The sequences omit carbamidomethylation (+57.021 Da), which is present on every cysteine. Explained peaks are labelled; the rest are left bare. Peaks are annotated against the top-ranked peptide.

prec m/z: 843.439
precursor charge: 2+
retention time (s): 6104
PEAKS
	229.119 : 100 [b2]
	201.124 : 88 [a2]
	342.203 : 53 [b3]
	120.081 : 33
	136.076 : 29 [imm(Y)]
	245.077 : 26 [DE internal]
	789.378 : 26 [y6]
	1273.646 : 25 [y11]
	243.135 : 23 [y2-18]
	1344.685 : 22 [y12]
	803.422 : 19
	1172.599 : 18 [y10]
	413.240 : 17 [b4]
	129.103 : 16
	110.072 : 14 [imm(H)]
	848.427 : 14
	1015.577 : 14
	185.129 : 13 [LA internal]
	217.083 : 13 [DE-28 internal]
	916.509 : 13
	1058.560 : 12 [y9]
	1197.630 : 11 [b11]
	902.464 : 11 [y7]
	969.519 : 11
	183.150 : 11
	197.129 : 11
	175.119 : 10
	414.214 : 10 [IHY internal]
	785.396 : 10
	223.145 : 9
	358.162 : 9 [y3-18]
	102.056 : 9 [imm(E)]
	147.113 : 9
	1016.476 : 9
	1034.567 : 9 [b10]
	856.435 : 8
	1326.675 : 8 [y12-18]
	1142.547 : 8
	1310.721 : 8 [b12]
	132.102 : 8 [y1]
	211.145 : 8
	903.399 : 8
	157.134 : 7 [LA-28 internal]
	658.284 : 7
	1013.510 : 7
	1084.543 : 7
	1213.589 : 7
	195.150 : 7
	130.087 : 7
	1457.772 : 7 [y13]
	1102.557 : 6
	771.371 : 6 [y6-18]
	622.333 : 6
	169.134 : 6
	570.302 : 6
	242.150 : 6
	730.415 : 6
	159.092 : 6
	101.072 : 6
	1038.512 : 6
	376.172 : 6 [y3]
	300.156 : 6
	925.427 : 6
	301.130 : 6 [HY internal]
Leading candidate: DILATNGVIHYIDEL
Confidence: 99%
Molecular formula: C76H120N18O25; Monoisotopic mass: 1684.8672 Da; Backbone bonds with an ion: 11 of 14; Protein match: Transforming growth factor-beta-induced protein ig-h3 (TGFBI, Q15582); Protein positions: 356-370; Species: Homo sapiens; Residues the ladder does not order: D1-I2, G7-V8, D13-E14

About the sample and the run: Sample from Homo sapiens. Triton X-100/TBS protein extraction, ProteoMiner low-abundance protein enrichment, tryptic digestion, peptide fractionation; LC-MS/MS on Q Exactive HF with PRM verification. Recorded for this sample: material: bladder tissue; method: LC-MS/MS, Q Exactive HF. The technique used to fragment the peptides was HCD.